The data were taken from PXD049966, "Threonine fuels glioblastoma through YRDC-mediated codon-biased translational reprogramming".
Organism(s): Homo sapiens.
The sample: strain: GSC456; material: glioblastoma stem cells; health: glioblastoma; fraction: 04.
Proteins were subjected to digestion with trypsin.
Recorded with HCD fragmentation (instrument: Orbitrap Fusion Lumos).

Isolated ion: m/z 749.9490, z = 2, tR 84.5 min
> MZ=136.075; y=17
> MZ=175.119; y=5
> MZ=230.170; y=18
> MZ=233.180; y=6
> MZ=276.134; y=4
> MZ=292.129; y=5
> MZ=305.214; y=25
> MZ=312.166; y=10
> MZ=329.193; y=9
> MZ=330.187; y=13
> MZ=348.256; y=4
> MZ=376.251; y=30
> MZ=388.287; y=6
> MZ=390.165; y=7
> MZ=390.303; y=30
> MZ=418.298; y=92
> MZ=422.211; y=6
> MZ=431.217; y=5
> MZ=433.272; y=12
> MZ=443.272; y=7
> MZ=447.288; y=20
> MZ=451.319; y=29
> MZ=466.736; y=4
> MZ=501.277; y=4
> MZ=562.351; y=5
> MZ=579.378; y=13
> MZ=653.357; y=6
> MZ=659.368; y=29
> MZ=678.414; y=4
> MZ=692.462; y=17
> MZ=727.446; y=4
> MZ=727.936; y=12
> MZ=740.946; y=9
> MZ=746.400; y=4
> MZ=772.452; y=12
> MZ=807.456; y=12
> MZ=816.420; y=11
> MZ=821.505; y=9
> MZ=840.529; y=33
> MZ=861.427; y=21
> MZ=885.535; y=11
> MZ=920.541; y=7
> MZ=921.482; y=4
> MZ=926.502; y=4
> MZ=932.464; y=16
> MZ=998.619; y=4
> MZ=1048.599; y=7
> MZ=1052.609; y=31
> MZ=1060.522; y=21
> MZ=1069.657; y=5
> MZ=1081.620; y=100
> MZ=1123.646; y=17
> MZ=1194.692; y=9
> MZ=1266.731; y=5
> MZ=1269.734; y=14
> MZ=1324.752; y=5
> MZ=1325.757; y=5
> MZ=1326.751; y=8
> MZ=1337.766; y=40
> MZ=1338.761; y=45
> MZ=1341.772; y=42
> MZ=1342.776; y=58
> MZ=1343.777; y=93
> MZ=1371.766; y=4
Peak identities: 175.119 (y1); 305.214 (whole tag); 312.166 (y3-17); 329.193 (y3); 348.256 (a1); 376.251 (b1); 447.288 (b2); 501.277 (y5); 659.368 (b4); 727.446 (y7); 740.946 (parent-18^2+); 772.452 (b5); 840.529 (y8); 885.535 (b6); 998.619 (b7); 1052.609 (y10); 1069.657 (b8); 1123.646 (y11)
Suggested sequence: (tmtpro)-AAPDILIATPGR
Confidence: 99%
PTMs: a TMTpro tag on the N-terminus
Chemical formula: C61[13C]7H116N16[15N]2O19
Precursor mass error: -0.3 ppm
Share of listed intensity explained: 23%
Bonds covered: 9 of 11
Protein match: Probable ATP-dependent RNA helicase DDX27 (DDX27, Q96GQ7)
Protein positions: 307-318
Organism: Homo sapiens